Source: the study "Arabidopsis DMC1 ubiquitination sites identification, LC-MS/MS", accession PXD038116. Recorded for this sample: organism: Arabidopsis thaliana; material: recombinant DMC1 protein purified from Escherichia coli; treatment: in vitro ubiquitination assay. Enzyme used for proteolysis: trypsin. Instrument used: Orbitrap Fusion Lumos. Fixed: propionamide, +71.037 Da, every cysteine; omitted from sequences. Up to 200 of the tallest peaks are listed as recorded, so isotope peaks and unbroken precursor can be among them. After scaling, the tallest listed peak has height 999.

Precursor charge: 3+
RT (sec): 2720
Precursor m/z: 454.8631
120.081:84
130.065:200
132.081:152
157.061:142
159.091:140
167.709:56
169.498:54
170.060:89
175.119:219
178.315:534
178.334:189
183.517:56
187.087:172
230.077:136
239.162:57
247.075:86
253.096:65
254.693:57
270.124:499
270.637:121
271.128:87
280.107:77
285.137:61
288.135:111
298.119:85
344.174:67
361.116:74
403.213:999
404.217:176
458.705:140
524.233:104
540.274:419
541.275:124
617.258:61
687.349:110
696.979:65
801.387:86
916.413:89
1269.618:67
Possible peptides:
1. EWMDNFHPMR [99%]
PTMs: none | Elemental formula: C60H83N17O16S2 | Precursor error: +2.2 ppm | Matched intensity: 57% | Bonds covered: 8 of 9 | Order taken from the database: P8-M9
Ions assigned:
403.213	y3
540.274	y4
175.119	y1
404.217	y3 13C
159.091	imm W
458.705	y7++
230.077	internal DN
541.275	y4 13C
270.637	y4++
288.135	a2
687.349	y5
524.233	y8++
916.413	y7
801.387	y6
247.075	internal MD
298.119	b2-H2O
120.081	imm F
361.116	internal MDN
344.174	y5++
617.258	y9++
285.137	internal FH